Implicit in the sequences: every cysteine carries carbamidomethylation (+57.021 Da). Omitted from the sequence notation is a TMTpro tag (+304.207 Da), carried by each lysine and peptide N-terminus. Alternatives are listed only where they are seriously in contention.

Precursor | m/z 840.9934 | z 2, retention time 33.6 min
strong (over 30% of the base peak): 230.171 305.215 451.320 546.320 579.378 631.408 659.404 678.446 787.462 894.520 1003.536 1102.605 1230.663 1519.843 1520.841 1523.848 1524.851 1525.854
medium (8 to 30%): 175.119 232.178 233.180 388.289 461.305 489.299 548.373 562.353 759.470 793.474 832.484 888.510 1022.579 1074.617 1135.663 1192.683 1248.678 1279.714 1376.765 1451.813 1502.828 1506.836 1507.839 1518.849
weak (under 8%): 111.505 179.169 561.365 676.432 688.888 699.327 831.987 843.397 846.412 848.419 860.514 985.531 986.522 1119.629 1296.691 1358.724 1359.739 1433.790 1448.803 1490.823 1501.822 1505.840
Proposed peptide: PSGLQTDVQK
Posterior probability: 0.99
Elemental formula: C61[13C]14H127N15[15N]4O23
Theoretical neutral mass: 1679.9703 Da
Intensity explained: 59%
Bond coverage: 9 of 9
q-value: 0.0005
Organism: Homo sapiens
Peak identities: 305.215 -> tag ion | 451.320 -> y1 | 461.305 -> a2 | 489.299 -> b2 | 546.320 -> b3 | 561.365 -> y2-H2O | 562.353 -> y2-NH3 | 579.378 -> y2 | 631.408 -> a4 | 659.404 -> b4 | 678.446 -> y3 | 759.470 -> a5 | 787.462 -> b5 | 793.474 -> y4 | 831.987 -> precursor-H2O^2 | 832.484 -> precursor-NH3^2 | 860.514 -> a6 | 888.510 -> b6 | 894.520 -> y5 | 985.531 -> b7-H2O | 1003.536 -> b7 | 1022.579 -> y6 | 1074.617 -> a8 | 1102.605 -> b8 | 1135.663 -> y7 | 1192.683 -> y8 | 1230.663 -> b9 | 1279.714 -> y9

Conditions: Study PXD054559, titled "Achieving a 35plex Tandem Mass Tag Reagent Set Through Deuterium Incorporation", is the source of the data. In terms of species, the sample is from Homo sapiens. Conditions of this sample: material: cells. Digestion of the proteins employed trypsin. The technique used to fragment the peptides was HCD.